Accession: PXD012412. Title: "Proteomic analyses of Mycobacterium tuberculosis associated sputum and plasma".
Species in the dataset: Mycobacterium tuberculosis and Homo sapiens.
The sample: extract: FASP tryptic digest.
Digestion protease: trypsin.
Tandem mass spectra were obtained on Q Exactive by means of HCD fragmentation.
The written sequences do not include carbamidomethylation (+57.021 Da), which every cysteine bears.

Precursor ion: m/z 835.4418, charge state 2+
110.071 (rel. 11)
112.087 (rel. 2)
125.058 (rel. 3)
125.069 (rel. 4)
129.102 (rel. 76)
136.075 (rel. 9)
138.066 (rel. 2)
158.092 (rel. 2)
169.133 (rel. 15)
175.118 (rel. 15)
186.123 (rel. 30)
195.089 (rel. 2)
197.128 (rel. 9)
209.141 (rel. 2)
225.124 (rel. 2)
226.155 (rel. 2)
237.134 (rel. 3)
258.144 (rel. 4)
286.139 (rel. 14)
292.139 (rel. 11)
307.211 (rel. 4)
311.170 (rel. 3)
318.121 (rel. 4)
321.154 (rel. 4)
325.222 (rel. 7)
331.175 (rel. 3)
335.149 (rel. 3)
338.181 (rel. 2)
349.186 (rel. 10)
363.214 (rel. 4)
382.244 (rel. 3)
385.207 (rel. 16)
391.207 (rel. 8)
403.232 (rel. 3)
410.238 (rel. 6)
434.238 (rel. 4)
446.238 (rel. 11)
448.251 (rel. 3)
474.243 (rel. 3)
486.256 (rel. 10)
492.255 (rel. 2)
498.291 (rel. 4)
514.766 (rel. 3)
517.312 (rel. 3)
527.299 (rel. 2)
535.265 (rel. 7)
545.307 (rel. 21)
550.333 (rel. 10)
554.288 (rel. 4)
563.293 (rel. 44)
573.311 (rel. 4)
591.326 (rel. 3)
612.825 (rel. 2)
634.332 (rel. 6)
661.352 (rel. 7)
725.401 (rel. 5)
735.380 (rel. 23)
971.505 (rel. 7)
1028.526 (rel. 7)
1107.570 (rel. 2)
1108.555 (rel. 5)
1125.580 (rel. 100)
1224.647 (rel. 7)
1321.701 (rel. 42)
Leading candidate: YGKPVPGHVTVSICR
How sure: confident
Other contenders: none
Modified residues: only the fixed ones
Molecular formula: C74H120N22O20S
Theoretical neutral mass: 1668.8770 Da
Protein: Alpha-2-macroglobulin (A2M, P01023)
Location: 256-270
Taxon: Homo sapiens
Observed mass: 1668.869 Da
Peptide ends: one end was not made by the enzyme
Order not fixed by the main ion series: Y1-G2, H8-V9, S12-I13
Peak annotations: 175.12 [y1] | 335.15 [y2] | 535.27 [y4] | 634.33 [y5] | 735.38 [y6] | 971.51 [y8] | 486.26 [y8++] | 1028.53 [y9] | 514.77 [y9++] | 1125.58 [y10] | 563.29 [y10++] | 1224.65 [y11] | 612.83 [y11++] | 1321.70 [y12] | 661.35 [y12++] | 725.40 [y13++] | 349.19 [b3] | 446.24 [b4] | 545.31 [b5] | 158.09 [y1-NH3] | 318.12 [y2-NH3] | 1107.57 [y10-H2O] | 1108.56 [y10-NH3] | 554.29 [y10-H2O++] | 331.18 [b3-H2O] | 527.30 [b5-H2O] | 517.31 [a5] | 169.13 [int PV-CO] | 186.12 [int GK] | 195.09 [int GH] | 197.13 [int PV] | 209.14 [int HV-CO] | 226.16 [int KP] | 237.13 [int HV] | 292.14 [int PGH] | 325.22 [int KPV] | 338.18 [int HVT] | 382.24 [int GKPV] | 391.21 [int VPGH] | 492.26 [int PGHVT] | 591.33 [int PGHVTV] | 110.07 [immonium H] | 112.09 [immonium R-NH3] | 136.08 [immonium Y]